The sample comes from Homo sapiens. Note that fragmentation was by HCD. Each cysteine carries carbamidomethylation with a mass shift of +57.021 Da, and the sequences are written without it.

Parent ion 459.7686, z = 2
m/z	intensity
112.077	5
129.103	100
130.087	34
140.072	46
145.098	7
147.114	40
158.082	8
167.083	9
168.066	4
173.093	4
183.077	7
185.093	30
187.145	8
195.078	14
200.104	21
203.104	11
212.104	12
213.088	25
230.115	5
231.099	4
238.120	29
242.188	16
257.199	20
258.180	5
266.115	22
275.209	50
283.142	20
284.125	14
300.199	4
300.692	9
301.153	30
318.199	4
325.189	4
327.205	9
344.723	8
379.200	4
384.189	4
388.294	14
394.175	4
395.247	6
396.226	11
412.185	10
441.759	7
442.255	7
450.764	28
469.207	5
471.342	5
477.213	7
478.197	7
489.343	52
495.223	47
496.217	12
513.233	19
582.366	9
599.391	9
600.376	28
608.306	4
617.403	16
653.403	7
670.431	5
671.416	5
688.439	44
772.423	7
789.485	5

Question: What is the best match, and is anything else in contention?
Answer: ETAQTIKK (99%)

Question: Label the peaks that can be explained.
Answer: y1-H2O 129.10, y1-NH3 130.09, TA-CO internal 145.10, y1 147.11, TA internal 173.09, AQ internal 200.10, a2 203.10, QT-H2O internal 212.10, b2-H2O 213.09, QT internal 230.12, b2 231.10, IK internal 242.19, y2-H2O 257.20, y2-NH3 258.18, y2 275.21, TAQ-H2O internal 283.14, b3-H2O 284.13, y5-H2O++ 300.20, y5-NH3++ 300.69, TAQ internal 301.15, y6++ 344.72, y3 388.29, y7++ 395.25, b4-H2O 412.19, prec-H2O++ 450.76, y4 489.34, b5-H2O 513.23, y5-H2O 599.39, y5-NH3 600.38, y5 617.40, y6-H2O 670.43, y6-NH3 671.42, y6 688.44, b7 772.42, y7 789.49

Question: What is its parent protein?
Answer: Synapse-associated protein 1 (SYAP1, Q96A49), residues 78 to 85.

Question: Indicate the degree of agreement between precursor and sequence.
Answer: Against the calculated m/z of 459.7664, the error is +4.8 ppm.